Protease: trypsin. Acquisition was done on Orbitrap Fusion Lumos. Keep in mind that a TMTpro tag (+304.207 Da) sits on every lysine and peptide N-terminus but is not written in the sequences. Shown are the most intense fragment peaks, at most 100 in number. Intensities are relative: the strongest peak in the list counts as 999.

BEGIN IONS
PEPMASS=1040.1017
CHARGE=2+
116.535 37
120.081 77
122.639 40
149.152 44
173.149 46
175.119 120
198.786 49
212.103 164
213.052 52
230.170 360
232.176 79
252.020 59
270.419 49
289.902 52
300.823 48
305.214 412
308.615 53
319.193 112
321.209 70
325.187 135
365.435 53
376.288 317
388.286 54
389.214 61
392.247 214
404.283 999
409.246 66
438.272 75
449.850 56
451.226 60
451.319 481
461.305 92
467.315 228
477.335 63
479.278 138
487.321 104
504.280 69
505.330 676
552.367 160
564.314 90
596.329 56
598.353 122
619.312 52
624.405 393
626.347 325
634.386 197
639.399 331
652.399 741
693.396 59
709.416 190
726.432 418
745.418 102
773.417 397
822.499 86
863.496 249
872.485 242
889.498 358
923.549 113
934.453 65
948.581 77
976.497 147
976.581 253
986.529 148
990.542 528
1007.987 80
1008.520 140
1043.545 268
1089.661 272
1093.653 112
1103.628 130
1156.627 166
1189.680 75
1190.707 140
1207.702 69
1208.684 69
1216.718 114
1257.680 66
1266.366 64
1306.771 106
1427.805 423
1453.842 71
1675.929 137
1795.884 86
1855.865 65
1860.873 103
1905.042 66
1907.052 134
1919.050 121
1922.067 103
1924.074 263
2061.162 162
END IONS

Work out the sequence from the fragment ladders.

Precursor m/z = 1040.1017, charge = 2+, neutral mass = 2078.189 Da.

y ions read from the C-terminal end; the starting point is water plus a proton (19.018):
y1 451.319: +432.301 = K(+304.21)
y2 552.367: +101.048 = T
y3 639.399: +87.032 = S
y4 726.432: +87.033 = S
y5 889.498: +163.066 = Y
y6 990.542: +101.044 = T
y7 1103.628: +113.086 = L/I
y8 1216.718: +113.090 = L/I
y10 1427.805: +211.087 = perhaps N + P (order unknown)
y12 1675.929: +248.124 = perhaps F + T (order unknown)
Mass difference, last y ion to MH+: 403.27 = V with the terminal +304.21

b ladder from the N-terminus, baseline proton = 1.007:
b1 404.283: +403.276 = V with the terminal +304.21
b2 505.330: +101.047 = T
b3 652.399: +147.069 = F
b5 863.496: +211.097 = perhaps N + P (order unknown)
b6 976.581: +113.085 = L/I
b7 1089.661: +113.080 = L/I
b8 1190.707: +101.046 = T

What the steps support is VTF{211.097}LLTYSSTK; they leave the rest open. L = Leu or Ile.

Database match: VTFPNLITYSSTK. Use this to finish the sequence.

PN accounts for the 211.097 gap (calc. 211.096).
Calculated mass 2078.191 Da; observed 2078.189 Da.

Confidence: 0.99
Peak assignments:
imm(F): 120.081
internal PN: 212.103
intact tag: 305.214
internal PNL: 325.187
a1: 376.288
b1: 404.283
internal PNLI: 438.272
y1: 451.319
a2: 477.335
b2-H2O: 487.321
b2: 505.330
y2: 552.367
a3: 624.405
b3-H2O: 634.386
y3: 639.399
b3: 652.399
y4: 726.432
b5: 863.496
y5: 889.498
a6: 948.581
b6: 976.581
y6: 990.542
b7: 1089.661
y7: 1103.628
b8: 1190.707
y8: 1216.718
y10: 1427.805
y12: 1675.929